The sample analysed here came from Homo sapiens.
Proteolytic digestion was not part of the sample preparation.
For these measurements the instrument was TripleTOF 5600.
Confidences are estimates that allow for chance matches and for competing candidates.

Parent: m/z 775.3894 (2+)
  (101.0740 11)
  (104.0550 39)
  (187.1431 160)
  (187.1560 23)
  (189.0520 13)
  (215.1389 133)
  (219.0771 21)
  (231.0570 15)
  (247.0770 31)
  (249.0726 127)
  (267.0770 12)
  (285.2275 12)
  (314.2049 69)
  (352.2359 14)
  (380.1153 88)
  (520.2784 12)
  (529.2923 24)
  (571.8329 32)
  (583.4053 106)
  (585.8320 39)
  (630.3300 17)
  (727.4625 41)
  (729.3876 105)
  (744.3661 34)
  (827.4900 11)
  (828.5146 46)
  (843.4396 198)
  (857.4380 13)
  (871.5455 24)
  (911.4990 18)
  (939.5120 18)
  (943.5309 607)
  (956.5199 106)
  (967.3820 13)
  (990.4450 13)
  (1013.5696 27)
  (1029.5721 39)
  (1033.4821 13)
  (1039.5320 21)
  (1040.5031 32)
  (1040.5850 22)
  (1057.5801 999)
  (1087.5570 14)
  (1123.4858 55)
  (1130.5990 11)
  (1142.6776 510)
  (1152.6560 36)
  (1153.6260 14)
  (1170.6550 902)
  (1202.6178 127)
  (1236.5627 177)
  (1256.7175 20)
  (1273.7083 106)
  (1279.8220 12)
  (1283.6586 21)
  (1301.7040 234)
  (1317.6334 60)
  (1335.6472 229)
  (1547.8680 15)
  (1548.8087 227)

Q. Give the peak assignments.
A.
249.07,y2 +DD
380.12,y3 +M
967.38,y9
1123.49,y10 +R
1236.56,y11 +L
1335.65,y12 +V
215.14,b2 +TI
314.20,b3 +V
583.41,b5 +LR
727.46,b7 +GS
828.51,b8 +T
943.53,b9 +D
1057.58,b10 +N
529.29,b10^2
1170.66,b11 +L
585.83,b11^2
1301.70,b12 +M
231.06,y2-H2O
1317.63,y12-H2O
520.28,b10-H2O^2
1152.66,b11-H2O
1153.63,b11-NH3
1283.66,b12-H2O
187.14,a2
1029.57,a10
1142.68,a11
1273.71,a12
247.08,int(MD)
104.06,Imm-M

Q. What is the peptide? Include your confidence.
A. TIVLRGSTDNLMDD, probability 99%

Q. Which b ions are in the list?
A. b2, b3, b5, b7, b8, b9, b10, b11 and b12.

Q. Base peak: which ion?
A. The peak at m/z 1057.5801 belongs to b10, i.e. the first 10 residues (TIVLRGSTDN), charge 1+.